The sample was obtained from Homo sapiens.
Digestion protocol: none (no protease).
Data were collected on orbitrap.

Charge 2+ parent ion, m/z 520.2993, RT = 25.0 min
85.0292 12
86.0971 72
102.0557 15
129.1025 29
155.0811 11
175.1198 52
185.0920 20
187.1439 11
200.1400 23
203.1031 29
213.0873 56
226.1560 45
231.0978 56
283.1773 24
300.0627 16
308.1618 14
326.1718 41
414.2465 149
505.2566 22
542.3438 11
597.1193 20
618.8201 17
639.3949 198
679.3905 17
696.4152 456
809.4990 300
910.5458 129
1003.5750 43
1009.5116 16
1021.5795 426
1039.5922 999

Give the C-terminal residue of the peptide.
Arginine (R).

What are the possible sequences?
{"ETLGPKPAAR": "99%"}

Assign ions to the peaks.
y1	175.1198
y4	414.2465
y5	542.3438
y6	639.3949
y7	696.4152
y8	809.4990
y9	910.5458
b2	231.0978
y7-NH3	679.3905
b2-H2O	213.0873
b3-H2O	326.1718
a1	102.0557
a2	203.1031
precursor	1039.5922
int GP	155.0811
int PK	226.1560
int GPK	283.1773
immonium L/I	86.0971

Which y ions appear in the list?
y1, y4, y5, y6, y7, y8 and y9.

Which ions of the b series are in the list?
b2.

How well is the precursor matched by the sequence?
The calculated m/z equals 520.2984; accordingly, the error equals +1.8 ppm.

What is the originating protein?
Forkhead box protein M1 (FOXM1, Q08050), residues 139 to 148.